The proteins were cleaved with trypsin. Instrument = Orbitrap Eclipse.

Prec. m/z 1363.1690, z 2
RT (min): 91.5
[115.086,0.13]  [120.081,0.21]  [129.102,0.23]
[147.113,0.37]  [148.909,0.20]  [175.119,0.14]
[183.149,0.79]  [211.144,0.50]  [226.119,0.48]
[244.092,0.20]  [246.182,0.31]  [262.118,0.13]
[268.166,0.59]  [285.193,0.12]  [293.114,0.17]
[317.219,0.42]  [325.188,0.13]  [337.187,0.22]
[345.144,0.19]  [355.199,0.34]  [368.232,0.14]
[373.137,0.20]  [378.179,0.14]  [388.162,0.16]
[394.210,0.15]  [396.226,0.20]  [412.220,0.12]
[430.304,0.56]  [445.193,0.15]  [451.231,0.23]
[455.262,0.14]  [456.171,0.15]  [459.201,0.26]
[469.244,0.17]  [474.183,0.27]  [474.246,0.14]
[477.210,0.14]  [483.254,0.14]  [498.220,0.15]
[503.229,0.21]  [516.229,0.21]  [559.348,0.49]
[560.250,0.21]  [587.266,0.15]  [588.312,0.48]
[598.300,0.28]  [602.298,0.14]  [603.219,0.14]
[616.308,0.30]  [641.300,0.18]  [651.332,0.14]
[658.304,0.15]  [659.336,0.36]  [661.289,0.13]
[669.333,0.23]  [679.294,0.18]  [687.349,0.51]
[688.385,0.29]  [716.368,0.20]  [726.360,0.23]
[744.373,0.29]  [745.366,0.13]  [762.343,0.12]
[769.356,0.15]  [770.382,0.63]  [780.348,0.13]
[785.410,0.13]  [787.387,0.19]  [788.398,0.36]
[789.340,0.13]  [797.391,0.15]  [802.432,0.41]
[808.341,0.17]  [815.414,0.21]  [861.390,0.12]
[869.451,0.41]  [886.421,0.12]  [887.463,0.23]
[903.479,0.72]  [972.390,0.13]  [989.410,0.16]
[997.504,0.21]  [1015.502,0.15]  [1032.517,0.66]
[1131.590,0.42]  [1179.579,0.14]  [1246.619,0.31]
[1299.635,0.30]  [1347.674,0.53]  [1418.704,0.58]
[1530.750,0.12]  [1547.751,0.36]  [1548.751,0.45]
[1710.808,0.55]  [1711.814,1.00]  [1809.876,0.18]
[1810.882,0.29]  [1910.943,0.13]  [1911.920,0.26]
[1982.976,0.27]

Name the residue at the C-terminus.
It is lysine (K).

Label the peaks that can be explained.
147.113 y1 +K, 246.182 y2 +V, 317.219 y3 +A, 430.304 y4 +L, 559.348 y5 +E, 688.385 y6 +E, 802.432 y7 +N, 903.479 y8 +T, 1032.517 y9 +E, 1131.590 y10 +V, 1246.619 y11 +D, 1347.674 y12 +T, 1418.704 y13 +A, 1547.751 y14 +E, 1710.808 y15 +Y, 1809.876 y16 +V, 1910.943 y17 +T, 226.119 b3 +GAP, 396.226 b5 +LG, 483.254 b6 +S, 744.373 b9 +GGF, 815.414 b10 +A, 129.102 y1-H2O, 785.410 y7-NH3, 726.360 b9-H2O, 797.391 b10-H2O, 997.504 b12-H2O, 368.232 a5, 455.262 a6, 262.118 internal-GGF, 268.166 internal-PLG, 345.144 internal-ETN, 355.199 internal-PLGS, 373.137 internal-NEE, 412.220 internal-PLGSG, 445.193 internal-TDVE, 469.244 internal-PLGSGG, 474.183 internal-ETNE, 120.081 Imm-F, 1548.751 y14 M+1, 1711.814 y15 M+1, 1810.882 y16 M+1

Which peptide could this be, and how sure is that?
GAPLGSGGFATVYEATDVETNEELAVK 0.99

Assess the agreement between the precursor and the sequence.
The calculated m/z is 1363.1638, so the error is +3.8 ppm.